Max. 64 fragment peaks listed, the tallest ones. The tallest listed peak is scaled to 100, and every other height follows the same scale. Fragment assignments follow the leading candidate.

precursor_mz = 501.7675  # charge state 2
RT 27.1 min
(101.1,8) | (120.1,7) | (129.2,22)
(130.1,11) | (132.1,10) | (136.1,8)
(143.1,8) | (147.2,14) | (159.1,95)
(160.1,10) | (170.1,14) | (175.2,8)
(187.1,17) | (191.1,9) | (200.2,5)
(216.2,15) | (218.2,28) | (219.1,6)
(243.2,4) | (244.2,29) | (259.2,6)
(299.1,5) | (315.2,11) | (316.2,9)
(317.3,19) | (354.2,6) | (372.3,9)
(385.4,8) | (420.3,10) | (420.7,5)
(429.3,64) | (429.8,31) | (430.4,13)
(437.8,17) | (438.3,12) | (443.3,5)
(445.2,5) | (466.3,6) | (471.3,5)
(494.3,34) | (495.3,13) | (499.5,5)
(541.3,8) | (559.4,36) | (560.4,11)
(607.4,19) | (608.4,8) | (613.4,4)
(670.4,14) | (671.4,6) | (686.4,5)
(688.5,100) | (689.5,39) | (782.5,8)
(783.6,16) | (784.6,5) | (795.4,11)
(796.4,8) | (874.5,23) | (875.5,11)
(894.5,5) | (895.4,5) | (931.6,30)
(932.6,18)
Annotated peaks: 147.2 [y1 +K], 218.2 [y2 +A], 317.3 [y3 +V], 430.4 [y4 +L], 559.4 [y5 +E], 688.5 [y6 +E], 874.5 [y7 +W], 437.8 [y7^2], 931.6 [y8 +G], 466.3 [y8^2], 129.2 [b2 +AG], 315.2 [b3 +W], 686.4 [b6 +EEL], 200.2 [y2-H2O], 541.3 [y5-H2O], 670.4 [y6-H2O], 101.1 [a2], 159.1 [imm. W], 560.4 [y5 iso1], 689.5 [y6 iso1], 875.5 [y7 iso1], 932.6 [y8 iso1]
Proposed peptides: {"AGWEELVAK": "confident"}
Chemical formula: C46H71N11O14
Theoretical neutral mass: 1001.5182 Da
Bond coverage: 8 of 8
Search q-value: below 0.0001
Protein: Short-chain dehydrogenase/reductase SDR (Nmar_1043, A9A3K7)
Organism: Nitrosopumilus maritimus
Measured neutral mass: 1001.520 Da
Residues whose order the peaks leave open: none

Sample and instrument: organism=Nitrosopumilus maritimus SCM1. Sample details: strain: SCM1; material: whole cells; medium: trace metal clean medium with 1 mM ammonia. Digest: trypsin. The instrument used was Orbitrap Fusion. Low-resolution MS/MS; allow 0.5 m/z on fragment masses.